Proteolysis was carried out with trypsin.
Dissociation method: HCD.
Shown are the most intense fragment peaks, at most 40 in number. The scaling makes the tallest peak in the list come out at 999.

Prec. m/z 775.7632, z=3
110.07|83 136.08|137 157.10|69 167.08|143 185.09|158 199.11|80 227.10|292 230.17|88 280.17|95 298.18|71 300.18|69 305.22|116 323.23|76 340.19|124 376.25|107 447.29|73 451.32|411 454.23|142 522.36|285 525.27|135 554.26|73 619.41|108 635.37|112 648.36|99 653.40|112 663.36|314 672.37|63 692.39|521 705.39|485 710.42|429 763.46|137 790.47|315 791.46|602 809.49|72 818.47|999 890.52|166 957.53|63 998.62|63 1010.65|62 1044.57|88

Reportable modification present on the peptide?
Yes. Modification entry: a TMTpro tag on the N-terminus and a TMTpro tag on K17.

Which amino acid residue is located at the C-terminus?
Lysine (K).

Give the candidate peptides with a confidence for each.
1. [+304.2071]-TNQGIPELNASSVGMAK[+304.2071]: almost certain, 99%

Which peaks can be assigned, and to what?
{"b5": 818.47, "b4": 705.39, "y4": 710.42, "y1": 451.32, "a5": 790.47, "y2": 522.36, "internal PELN": 454.23, "internal PELNA": 525.27, "internal IPE": 340.19, "cleaved tag": 305.22, "y3": 653.40, "b3": 648.36, "b7": 1044.57, "y5": 809.49}

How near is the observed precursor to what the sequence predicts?
Computed m/z 775.7625, giving +1.0 ppm error.